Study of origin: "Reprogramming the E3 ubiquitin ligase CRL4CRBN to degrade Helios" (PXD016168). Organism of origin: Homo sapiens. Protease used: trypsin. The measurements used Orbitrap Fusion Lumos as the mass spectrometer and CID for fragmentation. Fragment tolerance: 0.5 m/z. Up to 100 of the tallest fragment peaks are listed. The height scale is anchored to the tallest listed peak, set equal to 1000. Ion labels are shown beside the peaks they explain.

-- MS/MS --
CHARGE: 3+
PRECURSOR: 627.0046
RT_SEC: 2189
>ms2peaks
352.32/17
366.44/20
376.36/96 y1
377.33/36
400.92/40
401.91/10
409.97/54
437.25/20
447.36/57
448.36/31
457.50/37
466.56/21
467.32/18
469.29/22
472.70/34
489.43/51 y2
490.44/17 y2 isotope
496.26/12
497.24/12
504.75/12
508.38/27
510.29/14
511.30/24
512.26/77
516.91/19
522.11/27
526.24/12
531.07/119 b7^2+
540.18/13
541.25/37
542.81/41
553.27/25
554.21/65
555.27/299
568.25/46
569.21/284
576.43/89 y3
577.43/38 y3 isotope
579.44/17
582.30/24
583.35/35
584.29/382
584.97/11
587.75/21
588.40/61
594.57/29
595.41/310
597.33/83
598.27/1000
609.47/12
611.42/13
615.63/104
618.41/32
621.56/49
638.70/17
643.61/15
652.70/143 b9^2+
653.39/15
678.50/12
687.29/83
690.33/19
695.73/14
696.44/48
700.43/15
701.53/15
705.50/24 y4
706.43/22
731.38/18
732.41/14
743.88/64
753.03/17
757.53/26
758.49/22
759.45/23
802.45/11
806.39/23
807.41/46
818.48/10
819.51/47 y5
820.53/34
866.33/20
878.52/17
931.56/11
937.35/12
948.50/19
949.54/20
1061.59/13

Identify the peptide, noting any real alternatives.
{"(tmt)-YNSHSLENESIK(tmt)": "99%"}

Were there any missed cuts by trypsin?
The peptide contains none.

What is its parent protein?
Myotubularin (MTM1, Q13496), residues 9 to 20.

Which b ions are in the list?
b7 and b9.